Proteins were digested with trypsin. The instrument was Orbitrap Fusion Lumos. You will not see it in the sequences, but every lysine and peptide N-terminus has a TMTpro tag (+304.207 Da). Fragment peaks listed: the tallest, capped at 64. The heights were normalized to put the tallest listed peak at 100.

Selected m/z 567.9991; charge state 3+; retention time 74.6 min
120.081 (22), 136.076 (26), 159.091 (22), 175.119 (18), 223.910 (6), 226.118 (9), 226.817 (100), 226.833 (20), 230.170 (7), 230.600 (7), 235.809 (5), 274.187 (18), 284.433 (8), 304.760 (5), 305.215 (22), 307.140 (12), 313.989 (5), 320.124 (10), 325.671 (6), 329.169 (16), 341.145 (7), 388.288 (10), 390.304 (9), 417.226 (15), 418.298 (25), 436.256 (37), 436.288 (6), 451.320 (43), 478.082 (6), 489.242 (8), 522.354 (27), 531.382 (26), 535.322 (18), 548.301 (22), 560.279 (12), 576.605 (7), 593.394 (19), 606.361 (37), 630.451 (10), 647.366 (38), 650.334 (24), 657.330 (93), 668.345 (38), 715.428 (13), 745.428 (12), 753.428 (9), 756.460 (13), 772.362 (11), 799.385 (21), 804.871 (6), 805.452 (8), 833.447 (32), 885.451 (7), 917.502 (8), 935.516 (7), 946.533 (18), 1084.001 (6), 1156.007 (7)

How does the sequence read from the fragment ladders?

The neutral mass of the precursor (m/z 567.9991, 3+) is 1700.975 Da.

y series, reading in from the C-terminus, initial value water plus a proton (19.018):
y1 451.320: +432.302 = K(+304.21)
y2 522.354: +71.034 = A
y3 593.394: +71.040 = A
y4 756.460: +163.066 = Y
From the last y ion to the whole peptide (MH+): 945.52 = a gap that this step does not resolve

Reading the b ions from the N-terminus, with a proton (1.007) as the start:
b2 548.301: +547.294 = possibly D + Q, or E + N, or G + W, after taking off the terminal +304.21
b3 647.366: +99.065 = V
b4 833.447: +186.081 = W
b5 946.533: +113.086 = L/I

The steps fix [547.294 Da]VWLYAAK, where a mass stands for residues that they leave open. Any L could be I.

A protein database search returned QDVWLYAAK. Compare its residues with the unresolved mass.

The gap of 547.294 is [TMTpro]-QD, calculated 547.293.
Whole peptide: calculated 1700.975 Da, measured 1700.975.

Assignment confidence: confident
Fragment matches: 451.320 -> y1, 522.354 -> y2, 593.394 -> y3, 756.460 -> y4, 548.301 -> b2, 647.366 -> b3, 833.447 -> b4, 946.533 -> b5, 805.452 -> a4, 136.076 -> Y immonium, 159.091 -> W immonium, 305.215 -> tag ion